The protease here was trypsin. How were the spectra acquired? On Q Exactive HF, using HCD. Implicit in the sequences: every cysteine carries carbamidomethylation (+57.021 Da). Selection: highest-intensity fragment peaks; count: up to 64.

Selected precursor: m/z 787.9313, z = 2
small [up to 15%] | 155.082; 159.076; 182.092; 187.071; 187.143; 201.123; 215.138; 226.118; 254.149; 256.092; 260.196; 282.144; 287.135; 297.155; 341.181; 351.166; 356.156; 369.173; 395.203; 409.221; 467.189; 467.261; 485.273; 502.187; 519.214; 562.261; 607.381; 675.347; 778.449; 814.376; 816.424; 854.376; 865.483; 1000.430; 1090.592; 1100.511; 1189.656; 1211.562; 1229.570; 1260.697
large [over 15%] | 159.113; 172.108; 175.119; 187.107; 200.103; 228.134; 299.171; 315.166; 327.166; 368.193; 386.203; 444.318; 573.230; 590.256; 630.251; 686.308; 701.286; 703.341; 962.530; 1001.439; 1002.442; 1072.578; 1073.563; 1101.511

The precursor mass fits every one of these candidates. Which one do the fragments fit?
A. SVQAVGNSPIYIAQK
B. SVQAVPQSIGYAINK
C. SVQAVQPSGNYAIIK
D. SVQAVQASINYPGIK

Answer: C
The number of matched b and y ions is 7 for A, 9 for B, 13 for C and 9 for D.

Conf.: 99%
Identified fragments: 159.113 [a2] | 172.108 [internal QA-CO] | 187.107 [b2] | 200.103 [internal QA] | 226.118 [internal QP] | 228.134 [internal VQ] | 260.196 [y2] | 297.155 [b3-H2O] | 299.171 [internal VQA] | 315.166 [b3] | 356.156 [internal PSGN] | 368.193 [b4-H2O] | 369.173 [b4-NH3] | 386.203 [b4] | 444.318 [y4] | 467.261 [b5-H2O] | 485.273 [b5] | 590.256 [internal PSGNYA] | 607.381 [y5] | 778.449 [y7] | 865.483 [y8] | 962.530 [y9] | 1072.578 [y10-H2O] | 1073.563 [y10-NH3] | 1090.592 [y10] | 1189.656 [y11] | 1260.697 [y12]